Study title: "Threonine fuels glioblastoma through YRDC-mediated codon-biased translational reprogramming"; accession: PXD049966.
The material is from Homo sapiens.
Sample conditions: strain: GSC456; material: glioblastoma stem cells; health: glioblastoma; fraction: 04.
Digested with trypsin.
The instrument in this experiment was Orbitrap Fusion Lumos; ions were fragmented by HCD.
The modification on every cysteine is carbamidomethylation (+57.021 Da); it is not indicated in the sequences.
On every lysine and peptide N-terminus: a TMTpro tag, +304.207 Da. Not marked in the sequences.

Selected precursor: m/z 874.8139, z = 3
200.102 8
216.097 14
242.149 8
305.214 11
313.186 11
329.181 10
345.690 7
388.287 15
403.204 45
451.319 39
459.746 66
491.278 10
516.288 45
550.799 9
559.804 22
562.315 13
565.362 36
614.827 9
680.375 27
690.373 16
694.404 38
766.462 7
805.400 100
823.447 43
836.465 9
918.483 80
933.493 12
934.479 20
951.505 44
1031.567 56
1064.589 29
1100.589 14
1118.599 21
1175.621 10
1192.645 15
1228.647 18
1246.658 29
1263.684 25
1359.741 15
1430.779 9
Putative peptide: GEAQDLLSQIAQLQEENK (prob. 99%)
Molecular formula: C100[13C]14H190N26[15N]4O39; Monoisotopic mass: 2621.4158 Da; Explained intensity: 77%; Species: Homo sapiens; Observed mass: 2621.420 Da; Stretches of unproven order: G1-E2
Interpreted peaks: 451.319 -> y1, 565.362 -> y2, 694.404 -> y3, 823.447 -> y4, 951.505 -> y5, 1064.589 -> y6, 1192.645 -> y7, 1263.684 -> y8, 491.278 -> b2, 562.315 -> b3, 690.373 -> b4, 805.400 -> b5, 918.483 -> b6, 1031.567 -> b7, 1118.599 -> b8, 1246.658 -> b9, 1359.741 -> b10, 1430.779 -> b11, 933.493 -> y5-H2O, 934.479 -> y5-NH3, 1175.621 -> y7-NH3, 680.375 -> y9-NH3^2, 1100.589 -> b8-H2O, 1228.647 -> b9-H2O, 200.102 -> internal AQ, 216.097 -> internal SQ, 242.149 -> internal QI, 313.186 -> internal QIA, 329.181 -> internal LSQ, 305.214 -> cleaved tag